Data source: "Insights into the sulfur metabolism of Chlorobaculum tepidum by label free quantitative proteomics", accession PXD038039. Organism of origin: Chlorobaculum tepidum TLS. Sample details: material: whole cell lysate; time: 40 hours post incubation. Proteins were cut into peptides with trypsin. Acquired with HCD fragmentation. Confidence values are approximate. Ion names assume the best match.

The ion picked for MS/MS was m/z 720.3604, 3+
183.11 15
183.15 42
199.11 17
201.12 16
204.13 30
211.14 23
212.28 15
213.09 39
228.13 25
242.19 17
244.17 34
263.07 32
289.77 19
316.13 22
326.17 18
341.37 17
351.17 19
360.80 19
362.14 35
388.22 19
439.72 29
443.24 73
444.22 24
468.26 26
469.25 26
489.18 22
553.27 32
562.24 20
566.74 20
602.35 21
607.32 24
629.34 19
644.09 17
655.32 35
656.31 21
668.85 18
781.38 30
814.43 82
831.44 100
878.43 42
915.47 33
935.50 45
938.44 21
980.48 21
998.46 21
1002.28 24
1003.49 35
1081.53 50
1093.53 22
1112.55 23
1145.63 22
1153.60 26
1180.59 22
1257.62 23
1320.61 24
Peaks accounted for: y2 +GK at 204.13, y3 +M[Oxidation] at 351.17, y5 +TT at 553.27, y7 +DL at 781.38, y8 +P at 878.43, y8++ at 439.72, y18++ at 938.44, b11 at 1081.53, y4-CH4SO at 388.22, y6-CH4SO at 602.35, y8-CH4SO at 814.43
ID: VALGGAQELYGVTPDLTTM[Oxidation]GK with a sodium ion in place of a proton (+21.982 Da); the site is not settled
ID confidence: toss-up
Competing matches: none
Measured neutral mass: 2158.059 Da